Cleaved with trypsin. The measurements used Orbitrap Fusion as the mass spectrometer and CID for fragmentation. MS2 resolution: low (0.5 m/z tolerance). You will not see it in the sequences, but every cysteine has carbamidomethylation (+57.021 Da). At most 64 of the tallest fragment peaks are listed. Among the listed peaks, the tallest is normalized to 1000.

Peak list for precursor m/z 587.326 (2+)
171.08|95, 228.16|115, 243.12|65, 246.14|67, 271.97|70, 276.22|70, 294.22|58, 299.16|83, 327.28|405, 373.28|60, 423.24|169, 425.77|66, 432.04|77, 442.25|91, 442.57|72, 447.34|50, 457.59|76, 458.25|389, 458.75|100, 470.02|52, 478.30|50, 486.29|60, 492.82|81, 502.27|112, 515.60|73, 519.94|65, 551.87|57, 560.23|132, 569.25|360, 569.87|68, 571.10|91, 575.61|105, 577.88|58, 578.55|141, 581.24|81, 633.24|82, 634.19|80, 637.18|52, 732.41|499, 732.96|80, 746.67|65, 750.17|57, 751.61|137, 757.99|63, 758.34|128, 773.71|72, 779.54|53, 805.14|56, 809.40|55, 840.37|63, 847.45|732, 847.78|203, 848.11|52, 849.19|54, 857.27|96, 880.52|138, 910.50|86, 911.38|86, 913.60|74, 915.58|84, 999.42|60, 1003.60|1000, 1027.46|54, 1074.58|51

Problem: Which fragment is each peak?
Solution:
m/z 294.22: y2
m/z 423.24: y3
m/z 732.41: y6
m/z 847.45: y7
m/z 1003.60: y9
m/z 502.27: y9(2+)
m/z 551.87: y10(2+)
m/z 171.08: b2
m/z 228.16: b3
m/z 327.28: b4
m/z 442.25: b5
m/z 751.61: b8
m/z 880.52: b9
m/z 1027.46: b10
m/z 276.22: y2-H2O
m/z 299.16: a4
m/z 578.55: parent-H2O(2+)

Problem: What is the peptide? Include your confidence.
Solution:
1. AVGVDPLVEFK (0.99)